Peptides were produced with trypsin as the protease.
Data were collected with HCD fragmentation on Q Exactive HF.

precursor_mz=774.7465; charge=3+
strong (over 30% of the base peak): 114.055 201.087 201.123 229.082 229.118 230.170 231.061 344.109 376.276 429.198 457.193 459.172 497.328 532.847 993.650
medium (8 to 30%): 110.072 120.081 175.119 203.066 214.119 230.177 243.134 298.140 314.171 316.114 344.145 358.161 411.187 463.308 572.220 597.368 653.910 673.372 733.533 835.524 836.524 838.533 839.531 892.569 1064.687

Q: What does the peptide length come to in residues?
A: Its length is 16 residues.

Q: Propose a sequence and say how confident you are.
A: [Acetyl]-ADDIDIEAMLEAPYK[TMT6plex]K[TMT6plex] - 99%

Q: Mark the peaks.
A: 114.055 [b1] | 201.087 [a2] | 201.123 [int DI-CO] | 203.066 [int DD-CO] | 229.082 [b2] | 229.118 [int DI] | 230.170 [whole tag] | 231.061 [int DD] | 243.134 [int IE] | 298.140 [int EAP] | 314.171 [int IEA] | 316.114 [a3] | 344.109 [b3] | 344.145 [int DDI] | 358.161 [int DIE] | 376.276 [y1] | 429.198 [a4] | 457.193 [b4] | 459.172 [int DDID] | 497.328 [y4++] | 532.847 [y5++] | 572.220 [b5] | 597.368 [y6++] | 653.910 [y7++] | 733.533 [y2] | 993.650 [y4] | 1064.687 [y5]

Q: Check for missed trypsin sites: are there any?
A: 1 found, after K15.

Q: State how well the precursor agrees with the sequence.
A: m/z calculated: 774.7483. Resulting error: -2.3 ppm.

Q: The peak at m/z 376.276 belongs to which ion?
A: At m/z 376.276 the ion is y1, which denotes the last residue (K), charge 1+.